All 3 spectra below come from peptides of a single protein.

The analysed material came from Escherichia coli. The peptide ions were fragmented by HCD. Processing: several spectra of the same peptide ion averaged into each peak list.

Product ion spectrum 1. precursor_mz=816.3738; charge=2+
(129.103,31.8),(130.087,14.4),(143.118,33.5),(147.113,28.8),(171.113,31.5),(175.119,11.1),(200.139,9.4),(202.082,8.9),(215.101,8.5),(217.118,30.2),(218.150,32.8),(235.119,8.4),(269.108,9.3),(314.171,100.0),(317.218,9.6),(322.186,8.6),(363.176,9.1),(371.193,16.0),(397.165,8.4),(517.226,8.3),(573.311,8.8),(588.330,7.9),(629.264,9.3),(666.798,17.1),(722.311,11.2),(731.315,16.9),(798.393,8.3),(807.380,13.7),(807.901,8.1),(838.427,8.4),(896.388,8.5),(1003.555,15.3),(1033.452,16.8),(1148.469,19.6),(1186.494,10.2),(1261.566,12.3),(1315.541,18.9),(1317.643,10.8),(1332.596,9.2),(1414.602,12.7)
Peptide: AVEALDHC[Cysteinyl]VEEVAK (confident, 99%)
Labelled peaks: 147.113 -> y1, 218.150 -> y2, 317.218 -> y3, 896.388 -> y7, 1033.452 -> y8, 517.226 -> y8++, 1148.469 -> y9, 1261.566 -> y10, 1332.596 -> y11, 666.798 -> y11++, 731.315 -> y12++, 171.113 -> b2, 371.193 -> b4, 1186.494 -> b10, 1315.541 -> b11, 1414.602 -> b12, 129.103 -> y1-H2O, 130.087 -> y1-NH3, 200.139 -> y2-H2O, 722.311 -> y12-H2O++, 143.118 -> a2, 807.380 -> p-H2O++, 314.171 -> internal EAL

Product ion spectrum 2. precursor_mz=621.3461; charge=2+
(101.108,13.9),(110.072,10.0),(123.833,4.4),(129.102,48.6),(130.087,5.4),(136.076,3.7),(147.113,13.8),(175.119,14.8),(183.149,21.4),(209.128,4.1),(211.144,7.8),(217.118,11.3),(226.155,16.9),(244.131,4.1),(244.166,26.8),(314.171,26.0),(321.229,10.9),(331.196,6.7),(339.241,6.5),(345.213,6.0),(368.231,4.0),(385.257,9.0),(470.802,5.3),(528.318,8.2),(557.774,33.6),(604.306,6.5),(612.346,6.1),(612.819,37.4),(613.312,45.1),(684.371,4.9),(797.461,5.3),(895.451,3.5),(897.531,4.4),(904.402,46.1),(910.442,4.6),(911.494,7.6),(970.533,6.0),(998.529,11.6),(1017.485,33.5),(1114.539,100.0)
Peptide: GEDRILINSPK (confident, 99%)
Labelled peaks: 147.113 -> y1, 244.166 -> y2, 331.196 -> y3, 470.802 -> y8++, 528.318 -> y9++, 684.371 -> b6, 797.461 -> b7, 911.494 -> b8, 998.529 -> b9, 129.102 -> y1-H2O, 130.087 -> y1-NH3, 226.155 -> y2-H2O, 314.171 -> y3-NH3, 970.533 -> a9, 612.346 -> p-H2O++, 101.108 -> imm. K

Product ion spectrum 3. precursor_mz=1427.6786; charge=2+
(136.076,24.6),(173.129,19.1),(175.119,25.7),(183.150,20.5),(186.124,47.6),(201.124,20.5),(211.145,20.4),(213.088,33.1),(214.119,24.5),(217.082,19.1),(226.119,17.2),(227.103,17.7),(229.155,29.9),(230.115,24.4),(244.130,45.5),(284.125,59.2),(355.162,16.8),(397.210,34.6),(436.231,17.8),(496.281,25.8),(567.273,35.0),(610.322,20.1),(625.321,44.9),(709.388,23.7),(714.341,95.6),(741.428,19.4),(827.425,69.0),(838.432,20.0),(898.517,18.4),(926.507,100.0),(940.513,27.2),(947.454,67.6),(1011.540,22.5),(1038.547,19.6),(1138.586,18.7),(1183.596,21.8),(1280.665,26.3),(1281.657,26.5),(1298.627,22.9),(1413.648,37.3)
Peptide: ATVIRAEGQPDAAM[Oxidation]EDGDALIFMNFR (confident, 99%)
Labelled peaks: 175.119 -> y1, 436.231 -> y3, 567.273 -> y4, 714.341 -> y5, 827.425 -> y6, 940.513 -> y7, 1011.540 -> y8, 1183.596 -> y10, 1298.627 -> y11, 741.428 -> b7, 926.507 -> b9, 1138.586 -> b11, 1280.665 -> b13, 898.517 -> a9, 284.125 -> internal PDA, 355.162 -> internal PDAA, 1281.657 -> b13 13C

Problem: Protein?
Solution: 2,3-bisphosphoglycerate-independent phosphoglycerate mutase (gpmI, P37689).

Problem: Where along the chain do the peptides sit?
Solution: ATVIRAEGQPDAAMEDGDALIFMNFR (238-263), GEDRILINSPK (354-364), AVEALDHCVEEVAK (417-430).

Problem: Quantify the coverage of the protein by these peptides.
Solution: In residues: 51 of 514, or 10%.